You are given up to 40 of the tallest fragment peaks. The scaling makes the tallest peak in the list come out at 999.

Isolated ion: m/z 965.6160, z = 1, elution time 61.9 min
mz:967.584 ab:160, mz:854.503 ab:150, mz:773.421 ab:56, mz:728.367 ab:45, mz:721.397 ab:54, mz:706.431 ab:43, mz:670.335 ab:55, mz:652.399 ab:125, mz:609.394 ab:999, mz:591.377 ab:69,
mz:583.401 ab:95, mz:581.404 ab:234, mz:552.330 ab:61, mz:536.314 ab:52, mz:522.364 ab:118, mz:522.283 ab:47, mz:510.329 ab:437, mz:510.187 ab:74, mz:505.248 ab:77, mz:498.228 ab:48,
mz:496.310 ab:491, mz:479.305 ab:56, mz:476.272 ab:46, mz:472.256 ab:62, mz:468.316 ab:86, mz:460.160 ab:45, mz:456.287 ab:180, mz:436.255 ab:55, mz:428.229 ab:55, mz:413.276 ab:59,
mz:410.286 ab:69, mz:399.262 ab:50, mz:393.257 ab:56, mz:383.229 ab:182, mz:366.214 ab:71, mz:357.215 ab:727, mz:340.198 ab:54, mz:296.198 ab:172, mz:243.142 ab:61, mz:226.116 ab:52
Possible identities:
1) LLSPVVPQI, probability 99%
Mods: none | Calculated monoisotopic mass: 964.5957 Da | Intensity explained: 58% | Bonds covered: 4 of 8 | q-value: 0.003 | From protein: Nuclear pore complex protein Nup93 (NUP93, Q8N1F7) | Location: 645-653 | Protein's organism: Homo sapiens | Neutral mass: 964.609 Da
Peak labels: y3+ (357.215); y4+ (456.287); y6+ (652.399); b5+ (510.329); b6+ (609.394); b7+ (706.431); b4-H2O+ (393.257); b6-H2O+ (591.377); a6+ (581.404); PQ internal (226.116); PVV internal (296.198); SPVV internal (383.229)

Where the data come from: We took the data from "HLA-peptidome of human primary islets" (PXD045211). The sample was obtained from Homo sapiens. No protease digestion was performed before the peptides were measured. The measurements were made on timsTOF SCP.